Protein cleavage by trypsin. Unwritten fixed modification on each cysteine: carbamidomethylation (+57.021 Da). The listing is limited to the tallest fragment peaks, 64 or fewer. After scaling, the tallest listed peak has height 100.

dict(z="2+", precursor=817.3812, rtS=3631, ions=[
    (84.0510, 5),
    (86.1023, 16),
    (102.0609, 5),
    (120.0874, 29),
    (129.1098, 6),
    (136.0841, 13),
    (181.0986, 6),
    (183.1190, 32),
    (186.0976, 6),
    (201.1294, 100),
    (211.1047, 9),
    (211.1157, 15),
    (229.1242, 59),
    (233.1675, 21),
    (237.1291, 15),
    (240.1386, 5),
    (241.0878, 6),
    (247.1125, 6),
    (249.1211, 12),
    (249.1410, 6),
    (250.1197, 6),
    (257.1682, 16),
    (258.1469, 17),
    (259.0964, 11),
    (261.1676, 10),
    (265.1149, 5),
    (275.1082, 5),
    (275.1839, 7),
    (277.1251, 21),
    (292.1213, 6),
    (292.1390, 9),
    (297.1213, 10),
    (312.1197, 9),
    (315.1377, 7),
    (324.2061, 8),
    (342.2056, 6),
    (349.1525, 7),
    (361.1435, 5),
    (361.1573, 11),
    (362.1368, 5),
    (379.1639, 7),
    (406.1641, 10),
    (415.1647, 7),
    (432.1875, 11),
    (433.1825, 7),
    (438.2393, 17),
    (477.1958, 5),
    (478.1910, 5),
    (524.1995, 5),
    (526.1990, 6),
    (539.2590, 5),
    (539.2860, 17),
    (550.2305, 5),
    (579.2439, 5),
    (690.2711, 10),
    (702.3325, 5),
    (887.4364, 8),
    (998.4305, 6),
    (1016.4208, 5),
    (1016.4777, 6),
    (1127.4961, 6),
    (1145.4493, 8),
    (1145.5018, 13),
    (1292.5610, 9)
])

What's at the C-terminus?
K (lysine).

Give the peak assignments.
438.2393: y3 +YQK
539.2860: y4 +T
887.4364: y7 +ANY
1016.4777: y8 +E
1145.5018: y9 +E
229.1242: b2 +EV
342.2056: b3 +L
257.1682: y2-H2O
258.1469: y2-NH3
1127.4961: y9-H2O
211.1047: b2-H2O
201.1294: a2
297.1213: EAN-H2O internal
315.1377: EAN internal
349.1525: ANY internal
361.1573: NYT-H2O internal
379.1639: NYT internal
406.1641: FEE internal
477.1958: FEEA internal
478.1910: EANY internal

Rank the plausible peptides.
EVLFEEANYTYQK (confidence 99%)

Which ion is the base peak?
The peak at m/z 201.1294 is assigned to a2, which represents the first 2 residues (EV), charge 1+, minus CO.

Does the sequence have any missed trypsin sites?
There are none.

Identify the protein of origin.
DNA gyrase subunit B (gyrB, P55992, Helicobacter pylori), residues 662 to 674.